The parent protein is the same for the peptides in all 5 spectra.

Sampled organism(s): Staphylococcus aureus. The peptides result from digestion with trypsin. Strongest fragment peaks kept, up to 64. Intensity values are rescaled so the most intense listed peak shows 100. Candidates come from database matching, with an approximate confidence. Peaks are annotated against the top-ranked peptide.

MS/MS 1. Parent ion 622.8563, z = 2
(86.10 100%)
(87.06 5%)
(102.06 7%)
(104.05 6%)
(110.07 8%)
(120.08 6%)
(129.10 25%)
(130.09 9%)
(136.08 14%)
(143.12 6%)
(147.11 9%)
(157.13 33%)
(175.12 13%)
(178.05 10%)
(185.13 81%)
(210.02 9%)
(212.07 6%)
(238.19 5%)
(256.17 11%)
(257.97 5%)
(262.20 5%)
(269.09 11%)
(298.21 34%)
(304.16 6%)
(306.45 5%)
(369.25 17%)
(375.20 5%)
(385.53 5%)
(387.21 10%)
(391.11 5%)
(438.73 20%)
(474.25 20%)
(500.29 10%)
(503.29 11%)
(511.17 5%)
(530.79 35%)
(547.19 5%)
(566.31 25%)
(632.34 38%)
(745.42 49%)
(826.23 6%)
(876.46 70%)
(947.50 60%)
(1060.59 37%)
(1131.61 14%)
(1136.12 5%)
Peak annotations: y1 175.12; y2 304.16; y3 375.20; y4 503.29; y5 632.34; y6 745.42; y7 876.46; y7^2 438.73; y8 947.50; y8^2 474.25; y9 1060.59; y9^2 530.79; y10 1131.61; y10^2 566.31; b2 185.13; b3 298.21; b4 369.25; b5 500.29; a2 157.13; internal ALA 256.17; internal ALAM 387.21; L/I immonium 86.10; E immonium 102.06; M immonium 104.05
Sequence: IALAMIEKAER [very strong, 99%]

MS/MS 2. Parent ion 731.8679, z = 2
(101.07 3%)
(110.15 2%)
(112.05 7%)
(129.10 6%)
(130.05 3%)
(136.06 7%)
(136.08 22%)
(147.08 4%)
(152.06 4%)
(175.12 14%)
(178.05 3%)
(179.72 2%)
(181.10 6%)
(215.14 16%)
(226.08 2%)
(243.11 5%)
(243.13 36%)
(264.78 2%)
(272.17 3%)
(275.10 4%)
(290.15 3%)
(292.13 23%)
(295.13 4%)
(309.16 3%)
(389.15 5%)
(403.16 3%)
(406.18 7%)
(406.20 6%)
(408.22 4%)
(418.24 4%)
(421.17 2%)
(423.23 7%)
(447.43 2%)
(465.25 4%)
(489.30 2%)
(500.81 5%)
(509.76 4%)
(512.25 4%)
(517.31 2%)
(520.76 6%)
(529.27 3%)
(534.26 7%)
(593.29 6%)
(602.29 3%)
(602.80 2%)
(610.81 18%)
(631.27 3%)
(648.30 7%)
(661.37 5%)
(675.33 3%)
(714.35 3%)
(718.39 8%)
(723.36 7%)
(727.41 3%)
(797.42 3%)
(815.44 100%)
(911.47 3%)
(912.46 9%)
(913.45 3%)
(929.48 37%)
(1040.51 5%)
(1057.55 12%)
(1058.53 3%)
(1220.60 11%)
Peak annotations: y1 175.12; y2 290.15; y3 418.24; y4 517.31; y6 661.37; y7 718.39; y8 815.44; y8^2 408.22; y9 929.48; y9^2 465.25; y10 1057.55; y10^2 529.27; y11 1220.60; y11^2 610.81; y12^2 675.33; b2 243.13; b3 406.20; b4 534.26; b5 648.30; y8-18 797.42; y9-18 911.47; y9-17 912.46; y10-17 1040.51; y10-17^2 520.76; y11-17^2 602.29; b5-17 631.27; a2 215.14; precursor-17^2 723.36; internal QN 243.11; internal YQ 292.13; internal EYQ-18 403.16; internal YQN 406.18; internal EYQ 421.17; Q immonium 101.07; Y immonium 136.08
Sequence: LEYQNPGGSVKDR [very strong, 99%]

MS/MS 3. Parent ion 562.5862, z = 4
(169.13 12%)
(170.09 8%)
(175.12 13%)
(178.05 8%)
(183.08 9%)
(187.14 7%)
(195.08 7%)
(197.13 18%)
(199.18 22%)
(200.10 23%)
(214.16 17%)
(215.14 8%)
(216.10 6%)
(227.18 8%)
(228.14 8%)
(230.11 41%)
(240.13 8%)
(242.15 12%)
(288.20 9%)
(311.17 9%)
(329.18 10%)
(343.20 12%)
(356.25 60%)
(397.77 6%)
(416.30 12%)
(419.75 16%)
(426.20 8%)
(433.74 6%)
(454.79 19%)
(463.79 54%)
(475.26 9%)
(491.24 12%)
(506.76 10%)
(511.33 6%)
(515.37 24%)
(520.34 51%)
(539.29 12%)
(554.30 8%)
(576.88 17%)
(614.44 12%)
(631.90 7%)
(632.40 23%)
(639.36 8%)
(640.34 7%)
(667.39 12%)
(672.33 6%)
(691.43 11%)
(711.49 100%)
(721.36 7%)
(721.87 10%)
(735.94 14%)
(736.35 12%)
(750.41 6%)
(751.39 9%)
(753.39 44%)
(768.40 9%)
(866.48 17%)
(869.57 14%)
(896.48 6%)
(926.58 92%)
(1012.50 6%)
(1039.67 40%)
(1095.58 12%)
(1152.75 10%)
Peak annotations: y1 175.12; y2 288.20; y3 416.30; y4 515.37; y5 614.44; y6 711.49; y6^2 356.25; y8 869.57; y9 926.58; y9^2 463.79; y10 1039.67; y10^2 520.34; y11 1152.75; y11^2 576.88; y13^2 691.43; b2 200.10; b7 753.39; b8 866.48; b8^2 433.74; b10 1095.58; y7-18^2 397.77; y9-18^2 454.79; y10-18^2 511.33; y12-18^2 631.90; y12-17^2 632.40; b2-17 183.08; b3-17 311.17; b9-18^2 475.26; b10-18^2 539.29; internal PV-28 169.13; internal IT-28 187.14; internal PV 197.13; internal II-28 199.18; internal QI-28 214.16; internal IT 215.14; internal GGT 216.10; internal II 227.18; internal NI 228.14; internal TQ 230.11; internal QI 242.15; internal NIT 329.18; internal ITQ 343.20; internal PVDN 426.20
Sequence: AQKPVDNITQIIGGTPVVKLR [very strong, 99%]

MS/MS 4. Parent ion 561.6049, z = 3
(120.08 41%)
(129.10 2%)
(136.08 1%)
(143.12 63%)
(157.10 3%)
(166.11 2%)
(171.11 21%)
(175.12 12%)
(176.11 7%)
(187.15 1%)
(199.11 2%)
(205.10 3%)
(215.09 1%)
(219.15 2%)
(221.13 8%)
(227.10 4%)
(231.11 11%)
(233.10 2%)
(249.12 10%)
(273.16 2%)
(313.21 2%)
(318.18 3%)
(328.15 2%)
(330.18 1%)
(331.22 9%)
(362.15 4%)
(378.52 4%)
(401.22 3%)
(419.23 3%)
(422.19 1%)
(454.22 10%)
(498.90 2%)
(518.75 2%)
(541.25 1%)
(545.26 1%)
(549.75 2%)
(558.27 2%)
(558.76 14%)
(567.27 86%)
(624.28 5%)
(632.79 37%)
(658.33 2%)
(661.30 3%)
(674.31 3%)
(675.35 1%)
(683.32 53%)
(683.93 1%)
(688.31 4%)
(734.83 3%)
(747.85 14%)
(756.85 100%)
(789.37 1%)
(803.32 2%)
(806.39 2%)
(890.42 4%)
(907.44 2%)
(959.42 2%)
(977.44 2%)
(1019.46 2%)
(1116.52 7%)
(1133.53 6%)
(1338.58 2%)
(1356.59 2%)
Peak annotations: y1 175.12; y2 331.22; y2^2 166.11; y5 675.35; y6 806.39; y7 907.44; y7^2 454.22; y8^2 518.75; y9 1133.53; y9^2 567.27; y10^2 632.79; y11^2 683.32; y12^2 756.85; b2 171.11; b3 318.18; b4 419.23; y2-18 313.21; y5-17 658.33; y6-17 789.37; y7-17 890.42; y8-17 1019.46; y9-17 1116.52; y9-18^2 558.27; y9-17^2 558.76; y10-17^2 624.28; y11-18^2 674.31; y12-18^2 747.85; b4-18 401.22; a2 143.12; internal PE-28 199.11; internal TM-28 205.10; internal TM-18 215.09; internal FT-28 221.13; internal PE 227.10; internal FT-18 231.11; internal TM 233.10; internal FT 249.12; internal PET 328.15; F immonium 120.08
Sequence: AVFTMPETMSQERR [very strong, 99%]

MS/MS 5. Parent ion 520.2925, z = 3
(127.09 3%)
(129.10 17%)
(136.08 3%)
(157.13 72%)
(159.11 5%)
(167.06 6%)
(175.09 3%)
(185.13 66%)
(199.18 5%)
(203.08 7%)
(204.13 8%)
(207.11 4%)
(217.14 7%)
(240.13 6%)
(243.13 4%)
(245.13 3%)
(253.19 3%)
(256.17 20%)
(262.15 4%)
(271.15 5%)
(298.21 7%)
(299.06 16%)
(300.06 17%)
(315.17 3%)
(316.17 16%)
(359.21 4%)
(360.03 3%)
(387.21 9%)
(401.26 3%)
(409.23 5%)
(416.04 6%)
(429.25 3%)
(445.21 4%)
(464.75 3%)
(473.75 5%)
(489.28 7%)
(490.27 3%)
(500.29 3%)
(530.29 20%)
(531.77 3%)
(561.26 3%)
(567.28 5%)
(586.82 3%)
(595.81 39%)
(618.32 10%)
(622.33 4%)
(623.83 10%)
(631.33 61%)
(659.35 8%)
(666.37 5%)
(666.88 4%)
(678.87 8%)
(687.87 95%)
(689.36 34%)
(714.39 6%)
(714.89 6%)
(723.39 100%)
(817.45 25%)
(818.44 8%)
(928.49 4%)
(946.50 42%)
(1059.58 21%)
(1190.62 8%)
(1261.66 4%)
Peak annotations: y2 204.13; y4 489.28; y5 618.32; y6 689.36; y7 817.45; y7^2 409.23; y8 946.50; y8^2 473.75; y9 1059.58; y9^2 530.29; y10 1190.62; y10^2 595.81; y11 1261.66; y11^2 631.33; y12^2 687.87; y13^2 723.39; b2 185.13; b3 298.21; b5 500.29; y1-18 129.10; y3-18 315.17; y8-18 928.49; y8-18^2 464.75; y11-18^2 622.33; y12-18^2 678.87; y13-18^2 714.39; a2 157.13; internal AM-28 175.09; internal AM 203.08; internal MI-28 217.14; internal IE 243.13; internal MI 245.13; internal ALA 256.17; internal LAM 316.17; internal ALAM 387.21; internal LAMI 429.25; internal AMIE 445.21; y13-18^2 13C 714.89
Sequence: IALAMIEKAEREGK [very strong, 99%]

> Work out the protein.
Cysteine synthase (cysK, P63870).

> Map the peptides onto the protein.
AQKPVDNITQIIGGTPVVKLR (2-22), LEYQNPGGSVKDR (36-48), IALAMIEKAER (49-59), IALAMIEKAEREGK (49-62), AVFTMPETMSQERR (92-105).

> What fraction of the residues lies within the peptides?
62 out of 310 residues (20%).